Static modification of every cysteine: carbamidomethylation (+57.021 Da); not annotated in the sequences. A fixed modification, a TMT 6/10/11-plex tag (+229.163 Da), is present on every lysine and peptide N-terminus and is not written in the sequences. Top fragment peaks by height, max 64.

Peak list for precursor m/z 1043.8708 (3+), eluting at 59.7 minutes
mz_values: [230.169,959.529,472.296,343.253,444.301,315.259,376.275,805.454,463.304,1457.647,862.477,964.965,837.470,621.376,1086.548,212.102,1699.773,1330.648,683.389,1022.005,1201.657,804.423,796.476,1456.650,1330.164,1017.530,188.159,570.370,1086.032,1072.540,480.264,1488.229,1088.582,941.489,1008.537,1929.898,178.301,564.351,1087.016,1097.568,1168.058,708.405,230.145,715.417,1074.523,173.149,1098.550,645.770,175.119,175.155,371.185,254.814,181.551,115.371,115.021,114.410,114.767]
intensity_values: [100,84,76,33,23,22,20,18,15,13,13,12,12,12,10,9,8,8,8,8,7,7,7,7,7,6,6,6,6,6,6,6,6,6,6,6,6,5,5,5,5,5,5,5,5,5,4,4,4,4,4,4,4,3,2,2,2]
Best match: LEPNLGEDDEDKDLEPGPSGTSK, near certain
Mods: only the fixed ones | Share of listed intensity explained: 75% | Cleavages seen: 17 of 22 | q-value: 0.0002 | Precursor neutral mass: 3128.591 Da | Residues whose order the peaks leave open: P3-N4, G6-E7, D9-D11, K12-D13
Peaks accounted for: y1 +K (376.28), y2 +S (463.30), y3 +T (564.35), y4 +G (621.38), y5 +S (708.41), y6 +P (805.45), y7 +G (862.48), y8 +P (959.53), y8^2+ (480.26), y9 +E (1088.58), y10 +L (1201.66), y12^2+ +KD (837.47), y16^2+ (1074.52), b1 +L (343.25), b2 +E (472.30), b4 +PN (683.39), b5 +L (796.48), b8 +GED (1097.57), b11 +DED (1456.65), b13^2+ +KD (964.97), b15^2+ +LE (1086.03), a1 (315.26), a2 (444.30), internal PN (212.10), internal KDLE (715.42), cleaved tag (230.17)

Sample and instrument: Organisms in this study: Homo sapiens and Mus musculus. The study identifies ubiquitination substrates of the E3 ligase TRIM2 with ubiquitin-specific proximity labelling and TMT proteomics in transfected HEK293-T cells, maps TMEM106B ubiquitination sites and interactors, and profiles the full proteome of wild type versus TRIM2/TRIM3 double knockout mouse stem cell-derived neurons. Sample details: method: TMT isobaric labelling, high pH reversed-phase fractionation, nanoLC-MS/MS DDA; fraction: fraction 7. Proteins were proteolysed with trypsin. MS2 fragmentation method: HCD.